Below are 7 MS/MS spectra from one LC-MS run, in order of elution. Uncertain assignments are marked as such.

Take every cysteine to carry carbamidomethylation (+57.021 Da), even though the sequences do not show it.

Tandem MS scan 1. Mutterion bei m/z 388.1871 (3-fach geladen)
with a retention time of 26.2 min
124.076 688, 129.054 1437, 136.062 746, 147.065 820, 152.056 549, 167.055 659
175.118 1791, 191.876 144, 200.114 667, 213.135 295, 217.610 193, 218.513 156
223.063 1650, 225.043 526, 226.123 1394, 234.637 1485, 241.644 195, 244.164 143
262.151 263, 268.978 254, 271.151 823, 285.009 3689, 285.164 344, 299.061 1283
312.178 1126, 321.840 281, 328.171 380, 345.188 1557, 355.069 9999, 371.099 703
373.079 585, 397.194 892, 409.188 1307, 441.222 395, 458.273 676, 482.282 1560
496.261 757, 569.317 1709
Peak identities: y1 at 175.118 | y4 at 569.317 | y2 at 312.178 | b6-H3PO4 at 496.261 | y4²⁺ at 285.164
Best candidate: SGKS[Phospho]GPTRHR (tentative); else S[Phospho]GKSGPTRHR (speculative)
Protein's organism: Homo sapiens

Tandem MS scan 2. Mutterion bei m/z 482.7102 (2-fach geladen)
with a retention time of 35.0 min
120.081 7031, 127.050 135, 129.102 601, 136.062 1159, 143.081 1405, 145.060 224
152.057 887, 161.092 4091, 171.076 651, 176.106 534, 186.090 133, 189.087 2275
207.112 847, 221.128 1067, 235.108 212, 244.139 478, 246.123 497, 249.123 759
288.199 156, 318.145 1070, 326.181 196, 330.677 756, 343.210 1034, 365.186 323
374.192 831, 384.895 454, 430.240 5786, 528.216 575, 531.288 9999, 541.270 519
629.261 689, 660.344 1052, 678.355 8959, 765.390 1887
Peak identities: y5-H3PO4 at 531.288 | y6-H3PO4 at 678.355 | imm. F at 120.081 | y4-H3PO4 at 430.240 | a2 at 161.092 | b2 at 189.087 | y7-H3PO4 at 765.390 | b3-H2O at 318.145 | FT-CO internal at 221.128 | y3-H3PO4 at 343.210 | SF-CO internal at 207.112 | FT internal at 249.123 | y5 at 629.261 | b2-H2O at 171.076 | y4 at 528.216 | y2-H3PO4 at 244.139 | SF internal at 235.108
Best candidate: TSFTSVS[Phospho]R (firm)
Error: -0.4 ppm; Protein's organism: Homo sapiens

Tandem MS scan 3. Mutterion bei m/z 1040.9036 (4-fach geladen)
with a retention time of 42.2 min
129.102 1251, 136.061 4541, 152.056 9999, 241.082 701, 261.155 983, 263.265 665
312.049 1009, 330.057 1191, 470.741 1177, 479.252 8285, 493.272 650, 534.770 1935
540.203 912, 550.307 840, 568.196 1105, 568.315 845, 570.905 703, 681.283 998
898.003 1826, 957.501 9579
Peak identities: y9 at 957.501 | y9²⁺ at 479.252 | y10-H2O²⁺ at 534.770 | y1-H2O at 129.102 | y9-NH3²⁺ at 470.741 | b5 at 568.196 | b6 at 681.283 | y2 at 261.155 | a5 at 540.203
Best candidate: DDEAHLQEDQGEEECFHDCSAS[Phospho]FEEEPGADKVENK (speculative); else DDEAHLQEDQGEEECFHDCS[Phospho]ASFEEEPGADKVENK (speculative)

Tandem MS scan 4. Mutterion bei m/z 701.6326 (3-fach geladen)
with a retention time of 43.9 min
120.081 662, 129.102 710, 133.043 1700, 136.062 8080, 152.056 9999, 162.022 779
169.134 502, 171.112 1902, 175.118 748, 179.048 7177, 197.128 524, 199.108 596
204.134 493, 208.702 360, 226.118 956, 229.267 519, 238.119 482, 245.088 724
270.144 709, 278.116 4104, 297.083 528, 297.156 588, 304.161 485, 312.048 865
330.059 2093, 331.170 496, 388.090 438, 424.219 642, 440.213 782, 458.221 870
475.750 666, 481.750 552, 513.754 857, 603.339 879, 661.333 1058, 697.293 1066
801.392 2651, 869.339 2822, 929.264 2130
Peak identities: y7-H3PO4 at 801.392 | a2 at 171.112 | y5 at 661.333 | b5 at 458.221 | y9-H3PO4²⁺ at 513.754 | b5-H2O at 440.213 | y1 at 175.118 | b3 at 270.144 | b2 at 199.108 | y5²⁺ at 331.170 | y2 at 304.161
Best candidate: TPASTPVSGT[Phospho]PQAS[Phospho]PM[Oxidation]IER (tentative); else TPASTPVS[Phospho]GTPQAS[Phospho]PM[Oxidation]IER (speculative); else TPAST[Phospho]PVSGTPQAS[Phospho]PM[Oxidation]IER (speculative)
Protein's organism: Homo sapiens

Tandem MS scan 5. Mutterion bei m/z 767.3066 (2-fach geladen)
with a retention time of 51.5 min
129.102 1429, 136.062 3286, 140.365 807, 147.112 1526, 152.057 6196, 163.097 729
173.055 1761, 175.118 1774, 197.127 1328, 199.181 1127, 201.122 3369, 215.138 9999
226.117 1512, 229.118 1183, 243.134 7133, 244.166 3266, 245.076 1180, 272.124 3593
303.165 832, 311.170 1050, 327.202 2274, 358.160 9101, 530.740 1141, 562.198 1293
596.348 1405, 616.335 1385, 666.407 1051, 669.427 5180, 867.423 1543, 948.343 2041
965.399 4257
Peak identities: a2 at 215.138 | b3 at 358.160 | b2 at 243.134 | y8-H3PO4 at 965.399 | DL-CO internal at 201.122 | y2 at 244.166 | y3-H3PO4 at 327.202 | y7 at 948.343 | y1 at 147.112 | y1-H2O at 129.102 | DL internal at 229.118 | ED internal at 245.076
Best candidate: LEDLDTCMMT[Phospho]PK (good)
Error: +1.6 ppm; Protein's organism: Homo sapiens

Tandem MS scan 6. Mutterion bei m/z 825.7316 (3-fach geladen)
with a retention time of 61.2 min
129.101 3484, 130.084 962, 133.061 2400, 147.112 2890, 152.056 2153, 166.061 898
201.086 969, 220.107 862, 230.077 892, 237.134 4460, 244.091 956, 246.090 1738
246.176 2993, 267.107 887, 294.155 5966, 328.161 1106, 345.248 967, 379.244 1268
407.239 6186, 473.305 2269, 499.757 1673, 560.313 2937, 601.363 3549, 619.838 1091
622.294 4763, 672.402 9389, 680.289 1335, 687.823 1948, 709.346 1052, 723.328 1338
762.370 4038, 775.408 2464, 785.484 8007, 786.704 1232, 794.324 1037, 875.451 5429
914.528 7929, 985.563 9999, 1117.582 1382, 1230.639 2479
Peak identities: y9 at 985.563 | y6 at 672.402 | y7 at 785.484 | y8 at 914.528 | b4 at 407.239 | b3 at 294.155 | b2 at 237.134 | y5 at 601.363 | y1-H2O at 129.101 | y1 at 147.112 | y11 at 1230.639 | b8-H3PO4 at 775.408 | y4 at 473.305 | MN internal at 246.090 | b13²⁺ at 680.289 | a4 at 379.244 | AQQ internal at 328.161 | AE internal at 201.086 | y3 at 345.248 | y1-NH3 at 130.084
Best candidate: VHGLPTTS[Phospho]PSGMNMAELAQQVVK (fair); else VHGLPTT[Phospho]SPSGMNMAELAQQVVK (speculative); else VHGLPT[Phospho]TSPSGMNMAELAQQVVK (speculative); else VHGLPTTSPS[Phospho]GMNMAELAQQVVK (speculative)
Protein's organism: Homo sapiens

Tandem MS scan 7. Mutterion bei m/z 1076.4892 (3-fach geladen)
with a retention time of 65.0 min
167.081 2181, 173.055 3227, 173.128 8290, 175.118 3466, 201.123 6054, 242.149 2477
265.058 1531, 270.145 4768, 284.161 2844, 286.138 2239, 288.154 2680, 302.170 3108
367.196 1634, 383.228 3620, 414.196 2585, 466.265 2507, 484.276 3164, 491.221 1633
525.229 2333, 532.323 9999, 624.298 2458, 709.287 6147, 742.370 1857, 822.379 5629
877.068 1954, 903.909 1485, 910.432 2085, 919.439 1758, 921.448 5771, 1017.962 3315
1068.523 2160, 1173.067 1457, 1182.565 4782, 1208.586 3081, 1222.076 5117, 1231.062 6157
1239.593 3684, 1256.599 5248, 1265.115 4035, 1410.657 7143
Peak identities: y4 at 532.323 | a2 at 173.128 | b2 at 201.123 | y21-H3PO4²⁺ at 1182.565 | b3-H2O at 270.145 | b4-H2O at 383.228 | y1 at 175.118 | y17²⁺ at 1017.962 | b5-H2O at 484.276 | SLT internal at 302.170 | SLT-H2O internal at 284.161 | b3 at 288.154 | y9-H3PO4 at 1068.523 | y16-H3PO4²⁺ at 919.439 | y15²⁺ at 903.909
Best candidate: TVSLTPS[Phospho]PTTQVETPDLVDHDNTS[Phospho]PLFR (tentative); else TVSLT[Phospho]PSPTTQVETPDLVDHDNTS[Phospho]PLFR (speculative); else TVSLTPS[Phospho]PTTQVETPDLVDHDNT[Phospho]SPLFR (speculative); else TVSLTPS[Phospho]PTTQVET[Phospho]PDLVDHDNTSPLFR (speculative)

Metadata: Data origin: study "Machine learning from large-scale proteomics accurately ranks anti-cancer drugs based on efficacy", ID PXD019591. The sample comes from Homo sapiens. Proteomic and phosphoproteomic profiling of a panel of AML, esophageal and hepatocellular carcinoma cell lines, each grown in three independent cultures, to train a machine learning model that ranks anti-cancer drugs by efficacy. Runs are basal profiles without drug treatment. Experimental condition: material: cancer cell line. The digestion used trypsin. Which instrument? Q Exactive Plus.